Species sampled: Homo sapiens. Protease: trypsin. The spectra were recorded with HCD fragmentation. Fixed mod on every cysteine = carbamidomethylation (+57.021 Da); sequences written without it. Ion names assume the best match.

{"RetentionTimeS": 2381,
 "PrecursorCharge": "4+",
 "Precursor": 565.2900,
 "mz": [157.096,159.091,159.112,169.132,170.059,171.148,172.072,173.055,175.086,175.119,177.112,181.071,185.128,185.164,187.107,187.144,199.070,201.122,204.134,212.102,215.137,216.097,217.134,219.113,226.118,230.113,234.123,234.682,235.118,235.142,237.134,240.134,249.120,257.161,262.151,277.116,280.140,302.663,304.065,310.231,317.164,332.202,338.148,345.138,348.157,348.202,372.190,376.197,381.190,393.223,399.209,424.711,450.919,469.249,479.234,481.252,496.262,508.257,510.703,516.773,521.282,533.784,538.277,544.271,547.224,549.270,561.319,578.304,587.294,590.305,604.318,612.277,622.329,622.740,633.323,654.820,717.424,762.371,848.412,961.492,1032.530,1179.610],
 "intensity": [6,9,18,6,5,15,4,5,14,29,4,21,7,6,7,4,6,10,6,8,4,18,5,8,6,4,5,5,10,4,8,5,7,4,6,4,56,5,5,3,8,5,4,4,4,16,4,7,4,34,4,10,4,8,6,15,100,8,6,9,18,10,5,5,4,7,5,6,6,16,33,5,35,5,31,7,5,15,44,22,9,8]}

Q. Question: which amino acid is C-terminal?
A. R = arginine.

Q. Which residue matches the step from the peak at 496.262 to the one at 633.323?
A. Gap: 137.061 | Match: histidine (H) | Residue mass: 137.059

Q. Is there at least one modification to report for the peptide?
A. Yes, it is modified: carbamylation on the N-terminus.

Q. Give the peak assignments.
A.
- 175.119: y1 +R
- 262.151: y2 +S
- 399.209: y3 +H
- 496.262: y4 +P
- 633.323: y5 +H
- 317.164: y5++
- 381.190: y6++ +Q
- 848.412: y7 +S
- 424.711: y7++
- 961.492: y8 +L
- 481.252: y8++
- 1032.530: y9 +A
- 516.773: y9++
- 1179.610: y10 +F
- 590.305: y10++
- 654.820: y11++ +E
- 762.371: y13++ +SQ
- 181.071: b1 +[+43.0058]-H
- 280.140: b2 +V
- 393.223: b3 +I
- 521.282: b4 +Q
- 622.329: b5 +T
- 479.234: y4-NH3
- 372.190: y6-H2O++
- 508.257: y9-NH3++
- 604.318: b5-H2O
- 302.663: b5-H2O++
- 185.128: internal AL
- 187.144: internal TL-CO
- 201.122: internal LS
- 212.102: internal QT-H2O
- 215.137: internal TL
- 216.097: internal SQ
- 219.113: internal FA
- 230.113: internal QT
- 235.118: internal HP
- 277.116: internal EF
- 345.138: internal SQE
- 348.157: internal EFA

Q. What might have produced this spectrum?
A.
1. [+43.0058]-HVIQTLSQEFALSQHPHSR [99%]

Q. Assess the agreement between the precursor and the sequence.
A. With a calculated m/z of 565.2911, the error comes to -1.9 ppm.

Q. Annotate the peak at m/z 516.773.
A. m/z 516.773 corresponds to y9++, i.e. the last 9 residues (ALSQHPHSR), charge 2+.